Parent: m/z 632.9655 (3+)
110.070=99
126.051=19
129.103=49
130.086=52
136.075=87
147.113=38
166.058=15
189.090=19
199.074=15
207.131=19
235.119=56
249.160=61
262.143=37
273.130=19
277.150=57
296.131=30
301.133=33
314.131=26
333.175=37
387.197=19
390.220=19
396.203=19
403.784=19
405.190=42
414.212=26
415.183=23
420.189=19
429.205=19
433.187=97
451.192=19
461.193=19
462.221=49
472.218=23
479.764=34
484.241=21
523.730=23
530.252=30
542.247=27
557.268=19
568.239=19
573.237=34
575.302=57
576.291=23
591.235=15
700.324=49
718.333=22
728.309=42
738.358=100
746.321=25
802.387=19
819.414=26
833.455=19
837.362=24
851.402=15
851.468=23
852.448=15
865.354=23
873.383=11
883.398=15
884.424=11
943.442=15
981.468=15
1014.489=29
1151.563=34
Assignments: y1 +K = 147.113, y2 +D = 262.143, y3 +A = 333.175, y4 +E = 462.221, y5 +L = 575.302, y6 +Y = 738.358, y7 +I = 851.468, y9 +HY = 1151.563, y9++ = 576.291, y15++ = 884.424, b3 +ESP = 314.131, b4 +H = 451.192, b7 +TGH = 746.321, b8 +H = 883.398, b9++ +Y = 523.730, b12++ +IYL = 718.333, y1-H2O = 129.103, y1-NH3 = 130.086, y7-H2O = 833.455, b2-H2O = 199.074, b4-H2O = 433.187, b6-H2O++ = 296.131, b7-H2O = 728.309, b8-H2O = 865.354, a2 = 189.090, int(PH) = 235.119, int(HYI) = 414.212, Imm-H = 110.070, Imm-Y = 136.075
Candidates:
1) ESPHTGHHYIYLEADK 99%
Formula: C85H121N23O27 | Precursor error: -2.9 ppm | Backbone bonds with an ion: 12 of 15 | Species: Oryctolagus cuniculus | Precursor neutral mass: 1895.875 Da | Residues whose order the peaks leave open: S2-P3, T5-H7

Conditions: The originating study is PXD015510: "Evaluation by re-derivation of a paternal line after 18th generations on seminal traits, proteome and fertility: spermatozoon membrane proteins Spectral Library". Sample from Oryctolagus cuniculus cuniculus. Pooled sperm membrane protein extracts resolved by 1D SDS-PAGE, 5 gel slices in-gel trypsin digested; nanoLC C18 30-min gradient on TripleTOF 5600, data-dependent acquisition for SWATH spectral library. Sample details: strain: paternal line R; material: spermatozoa. The proteins had been digested by trypsin. The instrument in this experiment was TripleTOF 5600.